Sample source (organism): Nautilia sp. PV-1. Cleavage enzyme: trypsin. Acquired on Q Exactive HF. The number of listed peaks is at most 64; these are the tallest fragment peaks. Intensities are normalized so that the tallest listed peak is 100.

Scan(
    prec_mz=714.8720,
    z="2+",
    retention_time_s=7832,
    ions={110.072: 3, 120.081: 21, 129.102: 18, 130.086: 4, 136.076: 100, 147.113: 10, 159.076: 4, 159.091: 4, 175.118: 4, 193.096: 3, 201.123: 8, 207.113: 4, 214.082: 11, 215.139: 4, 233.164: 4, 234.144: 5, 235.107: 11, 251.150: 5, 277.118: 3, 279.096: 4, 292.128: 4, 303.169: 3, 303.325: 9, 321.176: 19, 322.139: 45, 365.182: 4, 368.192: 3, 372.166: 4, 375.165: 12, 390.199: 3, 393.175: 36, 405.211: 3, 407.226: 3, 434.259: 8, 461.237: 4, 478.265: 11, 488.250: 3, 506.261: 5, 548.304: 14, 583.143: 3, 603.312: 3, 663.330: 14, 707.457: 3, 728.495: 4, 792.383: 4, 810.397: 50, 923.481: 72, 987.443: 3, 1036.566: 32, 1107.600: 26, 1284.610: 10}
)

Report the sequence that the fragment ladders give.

From precursor m/z 714.8720 and charge 2+, the neutral mass comes to 1427.729 Da.

y ladder as read from the C-terminus, with water plus a proton (19.018) as the base:
y1 147.113: +128.095 = K
y2 234.144: +87.031 = S
y3 321.176: +87.032 = S
y4 434.259: +113.083 = L/I
y5 548.304: +114.045 = N
y6 663.330: +115.026 = D
y7 810.397: +147.067 = F
y8 923.481: +113.084 = L/I
y9 1036.566: +113.085 = L/I
y10 1107.600: +71.034 = A
Remaining mass between the last y ion and MH+: 321.14 = a gap that this step does not resolve

We read the b series from the N-terminus, starting from a proton (1.007):
b2 159.076: +158.069 = a gap that fits A + S, or G + T (order open)
b3 322.139: +163.063 = Y
b4 393.175: +71.036 = A
b5 506.261: +113.086 = L/I

The steps fix <gap 158.069>YALLFDNLSSK, where a mass stands for residues that they leave open. Each L may be isoleucine.

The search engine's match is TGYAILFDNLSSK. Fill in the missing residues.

- TG: calculated 158.069, observed 158.069
The peptide's calculated mass is 1427.730 Da.

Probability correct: 99%
Fragment matches: 147.113 is y1, 234.144 is y2, 321.176 is y3, 434.259 is y4, 548.304 is y5, 663.330 is y6, 810.397 is y7, 923.481 is y8, 1036.566 is y9, 1107.600 is y10, 159.076 is b2, 322.139 is b3, 393.175 is b4, 506.261 is b5, 129.102 is y1-H2O, 130.086 is y1-NH3, 303.169 is y3-H2O, 792.383 is y7-H2O, 375.165 is b4-H2O, 488.250 is b5-H2O, 365.182 is a4, 478.265 is a5, 201.123 is int LS, 207.113 is int YA-CO, 235.107 is int YA, 292.128 is int GYA, 405.211 is int GYAI, 120.081 is immonium F, 136.076 is immonium Y